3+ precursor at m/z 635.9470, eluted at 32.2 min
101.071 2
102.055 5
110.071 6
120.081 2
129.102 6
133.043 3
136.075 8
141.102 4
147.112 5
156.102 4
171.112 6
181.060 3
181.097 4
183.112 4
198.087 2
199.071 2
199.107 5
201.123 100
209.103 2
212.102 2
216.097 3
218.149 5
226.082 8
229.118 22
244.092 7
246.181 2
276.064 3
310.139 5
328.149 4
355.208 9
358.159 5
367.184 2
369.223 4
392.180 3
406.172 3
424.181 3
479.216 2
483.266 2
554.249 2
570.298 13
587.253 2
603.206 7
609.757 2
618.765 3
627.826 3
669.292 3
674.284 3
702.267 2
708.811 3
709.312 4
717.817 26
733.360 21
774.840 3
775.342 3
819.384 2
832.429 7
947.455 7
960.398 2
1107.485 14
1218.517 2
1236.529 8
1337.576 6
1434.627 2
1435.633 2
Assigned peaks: 147.112 -> y1 | 218.149 -> y2 | 355.208 -> y3 | 483.266 -> y4 | 570.298 -> y5 | 733.360 -> y6 | 367.184 -> y6^2+ | 832.429 -> y7 | 947.455 -> y8 | 1107.485 -> y9 | 554.249 -> y9^2+ | 1236.529 -> y10 | 618.765 -> y10^2+ | 1337.576 -> y11 | 669.292 -> y11^2+ | 1434.627 -> y12 | 717.817 -> y12^2+ | 774.840 -> y13^2+ | 229.118 -> b2 | 358.159 -> b3 | 129.102 -> y1-H2O | 1218.517 -> y10-H2O | 609.757 -> y10-H2O^2+ | 708.811 -> y12-H2O^2+ | 201.123 -> a2 | 171.112 -> internal-PT-CO | 181.097 -> internal-PT-H2O | 198.087 -> internal-SQ-H2O | 199.107 -> internal-PT | 209.103 -> internal-HA | 212.102 -> internal-NP | 216.097 -> internal-SQ | 226.082 -> internal-EN-H2O | 244.092 -> internal-EN | 276.064 -> internal-C[Carbamidomethyl]D | 310.139 -> internal-PTE-H2O | 328.149 -> internal-PTE | 603.206 -> internal-PTEC[Carbamidomethyl]D | 101.071 -> immonium Q | 102.055 -> immonium E | 110.071 -> immonium H | 133.043 -> immonium C(cam) | 136.075 -> immonium Y | 709.312 -> y12-H2O^2+ isotope | 775.342 -> y13^2+ isotope | 1435.633 -> y12 isotope
Top hit: DIENPTEC[Carbamidomethyl]DVYSQHAK
Confidence in the match: 99%
Molecular formula: C79H120N22O31S | Mass error: -1.0 ppm | Intensity explained: 88% | Residues the ladder does not order: D1-I2

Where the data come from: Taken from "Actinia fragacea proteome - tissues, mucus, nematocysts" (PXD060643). The biological source of the sample is Actinia fragacea. The protease used was trypsin. The instrument used was Q Exactive HF.